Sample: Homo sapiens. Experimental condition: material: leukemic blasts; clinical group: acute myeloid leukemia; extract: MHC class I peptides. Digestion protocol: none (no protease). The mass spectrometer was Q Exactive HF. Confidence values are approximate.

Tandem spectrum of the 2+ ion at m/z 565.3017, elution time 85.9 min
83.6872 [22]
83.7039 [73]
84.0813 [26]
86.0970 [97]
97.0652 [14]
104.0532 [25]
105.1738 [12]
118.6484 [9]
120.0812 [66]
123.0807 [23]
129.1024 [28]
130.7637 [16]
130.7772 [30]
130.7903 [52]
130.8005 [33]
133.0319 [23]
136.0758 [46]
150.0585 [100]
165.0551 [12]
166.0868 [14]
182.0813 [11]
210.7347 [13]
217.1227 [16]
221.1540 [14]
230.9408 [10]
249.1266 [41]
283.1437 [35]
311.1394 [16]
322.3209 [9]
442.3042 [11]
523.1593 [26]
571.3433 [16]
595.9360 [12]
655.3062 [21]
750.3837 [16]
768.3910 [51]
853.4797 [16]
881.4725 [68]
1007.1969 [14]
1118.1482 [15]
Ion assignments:
  150.06 y1 +M
  249.13 y2 +V
  311.14 b2 +FY
  655.31 b5 +TKD
  768.39 b6 +L
  881.47 b7 +I
  750.38 b6-H2O
  283.14 a2
  853.48 a7
  84.08 Imm-K-NH3
  86.10 Imm-L/I
  104.05 Imm-M
  120.08 Imm-F
  136.08 Imm-Y
Ranked matches:
  FYTKDLIVM (high, 99%)
Mods: none | Calculated mass: 1128.5889 Da | Mass error: -0.1 ppm | Share of listed intensity explained: 54% | Backbone bonds with an ion: 5 of 8 | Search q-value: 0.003 | From protein: Integrin alpha-4 (ITGA4, P13612) | Position in protein: 205-213 | Species: Homo sapiens | Observed mass: 1128.589 Da